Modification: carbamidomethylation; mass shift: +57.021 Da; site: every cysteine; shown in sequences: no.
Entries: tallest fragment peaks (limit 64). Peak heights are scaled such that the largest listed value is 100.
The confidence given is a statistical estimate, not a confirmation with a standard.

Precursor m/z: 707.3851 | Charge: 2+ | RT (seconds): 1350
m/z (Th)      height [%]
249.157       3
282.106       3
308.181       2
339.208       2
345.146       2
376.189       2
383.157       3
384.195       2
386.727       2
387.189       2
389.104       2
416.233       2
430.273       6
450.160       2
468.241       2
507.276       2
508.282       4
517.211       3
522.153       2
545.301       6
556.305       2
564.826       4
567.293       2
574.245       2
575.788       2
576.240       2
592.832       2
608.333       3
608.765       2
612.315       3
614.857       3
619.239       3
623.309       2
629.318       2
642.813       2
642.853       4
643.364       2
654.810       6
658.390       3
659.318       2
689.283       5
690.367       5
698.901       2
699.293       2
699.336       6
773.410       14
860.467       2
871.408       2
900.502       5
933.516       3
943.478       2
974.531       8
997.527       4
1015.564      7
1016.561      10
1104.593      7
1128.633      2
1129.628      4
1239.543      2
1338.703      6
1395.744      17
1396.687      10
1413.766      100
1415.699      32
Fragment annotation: 430.273 y4, 545.301 y5 +N[Deamidated], 658.390 y6 +I, 773.410 y7 +D, 1015.564 y9 +NK, 508.282 y9++, 1128.633 y10 +I, 564.826 y10++, 997.527 y9-H2O, 556.305 y10-NH3++, 1413.766 precursor
Sequence: EGVINKDIN[Deamidated]GVVR [leaning]

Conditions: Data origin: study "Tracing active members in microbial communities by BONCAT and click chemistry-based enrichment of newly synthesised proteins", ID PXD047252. The study covers Saccharomyces cerevisiae and Escherichia coli str. K-12 substr. W3110. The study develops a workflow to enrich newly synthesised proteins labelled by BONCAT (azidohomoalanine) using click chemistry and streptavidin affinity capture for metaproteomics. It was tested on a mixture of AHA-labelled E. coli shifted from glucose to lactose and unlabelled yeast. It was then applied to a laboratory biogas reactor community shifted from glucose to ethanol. Sample conditions: extract: newly synthesised protein eluate (amino acid-blocked streptavidin beads). The protein sample was treated with trypsin for digestion. The measurements were made on Bruker Daltonics timsTOF series.